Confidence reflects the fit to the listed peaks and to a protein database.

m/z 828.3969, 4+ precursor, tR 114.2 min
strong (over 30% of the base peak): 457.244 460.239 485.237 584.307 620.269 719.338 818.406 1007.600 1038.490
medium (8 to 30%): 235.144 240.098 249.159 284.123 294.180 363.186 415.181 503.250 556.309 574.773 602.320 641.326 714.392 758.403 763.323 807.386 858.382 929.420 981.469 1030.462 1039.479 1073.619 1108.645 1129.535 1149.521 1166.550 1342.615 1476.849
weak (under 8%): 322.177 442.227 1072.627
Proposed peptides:
  EPLYVGVDDDKEVATVDGLEQGYVVC[Carbamidomethyl]PSEK | 0.90
Chemical formula: C144H224N34O53S
Calculated mass: 3309.5599 Da
Intensity explained: 67%
Cleavages seen: 11 of 29
Source protein: ATP-dependent RNA helicase DDX18 (Ddx18, Q8K363)
Protein positions: 372-401
Protein's organism: Mus musculus
Neutral mass: 3309.558 Da
Residues whose order the peaks leave open: E1-Y4, G6-V7, D8-E20, S28-K30
Peak assignments: 460.24 y4; 719.34 y6; 620.27 y5; 818.41 y7; 1038.49 y9; 485.24 b4-H2O; 584.31 b5-H2O; 981.47 y8; 1342.62 b12-H2O; 1166.55 y10; 503.25 b4; 641.33 b6-H2O; 602.32 b5; 574.77 y10-H2O 2+; 415.18 int DGLE; 1149.52 y10-NH3; 807.39 b15-H2O 2+; 363.19 y3; 758.40 b7; 442.23 y4-H2O; 322.18 b3-H2O

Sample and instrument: Species sampled: Mus musculus. The study asks how Anks3 mediates cilia-dependent polycystin signaling in the kidney. Anks3 was immunoprecipitated from primary kidney cell cultures of an inducible Pkd1 conditional mouse line, with (Pkd1 knockout) or without (wild type) in vitro doxycycline induction, three mice each. The Anks3 interactors and phosphorylation changes were compared by label-free proteomics. Experimental condition: strain: Pkd1 flox/flox; Pax8rtTA; TetOCre; material: primary kidney cell culture; extract: anti-Anks3 immunoprecipitate, 75 kDa gel band. Protease used: trypsin. Acquired on Q Exactive Plus.